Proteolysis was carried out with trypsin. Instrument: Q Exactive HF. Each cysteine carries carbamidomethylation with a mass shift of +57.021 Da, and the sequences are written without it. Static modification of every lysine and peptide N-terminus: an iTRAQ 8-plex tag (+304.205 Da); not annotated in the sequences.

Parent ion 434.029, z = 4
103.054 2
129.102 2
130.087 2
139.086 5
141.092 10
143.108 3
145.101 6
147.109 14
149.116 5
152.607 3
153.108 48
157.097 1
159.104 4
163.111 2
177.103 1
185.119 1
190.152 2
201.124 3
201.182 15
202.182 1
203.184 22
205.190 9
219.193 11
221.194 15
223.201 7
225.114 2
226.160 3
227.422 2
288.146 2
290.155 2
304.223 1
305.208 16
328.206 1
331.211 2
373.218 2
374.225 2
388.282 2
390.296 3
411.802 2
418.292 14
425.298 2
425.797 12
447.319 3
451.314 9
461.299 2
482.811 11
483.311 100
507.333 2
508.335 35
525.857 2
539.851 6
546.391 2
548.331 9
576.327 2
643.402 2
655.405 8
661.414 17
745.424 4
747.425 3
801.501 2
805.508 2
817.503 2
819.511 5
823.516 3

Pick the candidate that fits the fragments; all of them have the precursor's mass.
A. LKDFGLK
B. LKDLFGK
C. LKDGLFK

B, namely LKDLFGK. Matching the b and y ions to the spectrum gives 5 for A, 9 for B and 5 for C.

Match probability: 98%
Fragment ions:
m/z 226.160: y(1)^2
m/z 305.208: tag ion
m/z 328.206: y(3)^2
m/z 390.296: a(1)
m/z 418.292: b(1)
m/z 425.797: b(2)^2
m/z 451.314: y(1)
m/z 483.311: b(3)^2
m/z 508.335: y(2)
m/z 539.851: b(4)^2
m/z 655.405: y(3)
m/z 661.414: internal-KDL